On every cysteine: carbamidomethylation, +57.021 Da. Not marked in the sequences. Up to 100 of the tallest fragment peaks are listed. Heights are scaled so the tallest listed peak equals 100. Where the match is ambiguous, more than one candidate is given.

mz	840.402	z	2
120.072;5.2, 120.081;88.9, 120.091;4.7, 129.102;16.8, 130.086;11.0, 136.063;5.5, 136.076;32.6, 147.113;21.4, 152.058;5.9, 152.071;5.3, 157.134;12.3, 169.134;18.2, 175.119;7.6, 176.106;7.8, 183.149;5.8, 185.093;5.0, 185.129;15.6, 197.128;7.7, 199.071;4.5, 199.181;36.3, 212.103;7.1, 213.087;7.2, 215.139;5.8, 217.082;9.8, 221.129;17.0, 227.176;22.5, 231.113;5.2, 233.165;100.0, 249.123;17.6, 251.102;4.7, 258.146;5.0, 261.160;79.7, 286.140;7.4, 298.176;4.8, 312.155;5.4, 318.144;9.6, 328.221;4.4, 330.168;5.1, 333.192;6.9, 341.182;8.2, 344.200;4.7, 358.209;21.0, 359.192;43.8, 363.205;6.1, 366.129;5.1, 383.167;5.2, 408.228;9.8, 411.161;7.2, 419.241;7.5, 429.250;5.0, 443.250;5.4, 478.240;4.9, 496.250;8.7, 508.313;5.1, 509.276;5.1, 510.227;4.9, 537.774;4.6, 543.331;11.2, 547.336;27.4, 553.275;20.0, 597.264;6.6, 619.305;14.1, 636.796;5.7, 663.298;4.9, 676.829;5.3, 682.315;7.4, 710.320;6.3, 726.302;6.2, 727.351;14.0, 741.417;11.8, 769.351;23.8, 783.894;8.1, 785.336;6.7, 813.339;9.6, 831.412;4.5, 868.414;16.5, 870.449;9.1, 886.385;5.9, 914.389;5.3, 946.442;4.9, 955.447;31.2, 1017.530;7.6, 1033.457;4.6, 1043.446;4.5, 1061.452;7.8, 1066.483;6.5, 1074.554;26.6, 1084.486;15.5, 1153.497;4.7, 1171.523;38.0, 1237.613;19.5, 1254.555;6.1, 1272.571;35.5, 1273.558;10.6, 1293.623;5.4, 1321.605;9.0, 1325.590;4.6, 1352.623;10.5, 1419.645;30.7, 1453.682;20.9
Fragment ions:
| m/z | ion |
|---|---|
| 147.113 | y1 +K |
| 359.192 | y3 +PD |
| 496.250 | y4 +H |
| 553.275 | y5 +G |
| 682.315 | y6 +E |
| 769.351 | y7 +S |
| 868.414 | y8 +V |
| 955.447 | y9 +S |
| 1084.486 | y10 +E |
| 1171.523 | y11 +S |
| 1272.571 | y12 +T |
| 1419.645 | y13 +F |
| 710.320 | y13^2+ |
| 261.160 | b2 +FL |
| 408.228 | b3 +F |
| 509.276 | b4 +T |
| 1321.605 | b12 |
| 129.102 | y1-H2O |
| 130.086 | y1-NH3 |
| 341.182 | y3-H2O |
| 478.240 | y4-H2O |
| 1066.483 | y10-H2O |
| 1254.555 | y12-H2O |
| 233.165 | a2 |
| 185.093 | int. PD-CO |
| 199.071 | int. SE-H2O |
| 213.087 | int. PD |
| 217.082 | int. SE |
| 221.129 | int. FT-CO |
| 231.113 | int. FT-H2O |
| 249.123 | int. FT |
| 411.161 | int. SEGH |
| 120.081 | immonium F |
Candidate: FLFTSESVSEGHPDK
Est. probability: 99%
Close rivals: -
Monoisotopic mass: 1678.7839 Da; Share of listed intensity explained: 54%; Backbone bonds with an ion: 12 of 14; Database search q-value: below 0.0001; Precursor neutral mass: 1678.789 Da; Order not shown by the fragments: F1-L2, P13-D14

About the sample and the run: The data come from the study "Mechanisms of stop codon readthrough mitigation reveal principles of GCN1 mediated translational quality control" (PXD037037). Species listed for the study: Caenorhabditis elegans and Homo sapiens. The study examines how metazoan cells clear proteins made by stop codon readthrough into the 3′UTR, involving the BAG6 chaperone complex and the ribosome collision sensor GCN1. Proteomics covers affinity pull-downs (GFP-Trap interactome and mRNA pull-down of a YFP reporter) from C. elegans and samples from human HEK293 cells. Protease for the digest: trypsin. The spectra come from Q Exactive HF, and fragmentation was by HCD.